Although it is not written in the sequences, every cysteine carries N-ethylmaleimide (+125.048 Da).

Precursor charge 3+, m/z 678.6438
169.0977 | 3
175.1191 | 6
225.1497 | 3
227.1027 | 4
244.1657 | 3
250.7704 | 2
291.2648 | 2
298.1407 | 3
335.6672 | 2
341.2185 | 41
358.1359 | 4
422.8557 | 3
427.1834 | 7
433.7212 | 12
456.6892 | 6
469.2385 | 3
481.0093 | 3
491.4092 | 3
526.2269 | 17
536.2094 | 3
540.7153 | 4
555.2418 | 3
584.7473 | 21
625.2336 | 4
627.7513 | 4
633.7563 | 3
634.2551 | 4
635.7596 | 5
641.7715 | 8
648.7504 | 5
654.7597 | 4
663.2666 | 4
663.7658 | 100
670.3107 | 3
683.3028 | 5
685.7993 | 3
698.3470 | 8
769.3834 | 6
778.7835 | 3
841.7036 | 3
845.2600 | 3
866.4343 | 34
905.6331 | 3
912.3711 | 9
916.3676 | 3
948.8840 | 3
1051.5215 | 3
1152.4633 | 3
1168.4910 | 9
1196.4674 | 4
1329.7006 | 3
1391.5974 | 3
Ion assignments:
  244.17 y2 +PK
  341.22 y3 +P
  698.35 y8
  769.38 y9 +A
  866.43 y10 +P
  433.72 y10++
  469.24 y11++ +A
  1051.52 y12 +N
  227.10 b2 +PE
  298.14 b3 +A
  427.18 b4 +E
  555.24 b5 +Q
  683.30 b6 +Q
  912.37 b8 +ND
  1168.49 b11 +ANA
  358.14 internal QND
First choice: PEAEQQNDANAPAGAGGDPPK (confidence 0.99)
Monoisotopic mass: 2032.9086 Da
Share of listed intensity explained: 38%
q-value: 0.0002
Neutral mass: 2032.910 Da
Stretches of unproven order: P1-E2, N7-D8, G14-D18, P20-K21

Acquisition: The biological source of the sample is Drosophila melanogaster. Conditions of this sample: strain: S2R+; material: cells; genotype: control knockdown (lacZ dsRNA). The digestion used trypsin. Acquisition: HCD on Q Exactive Plus.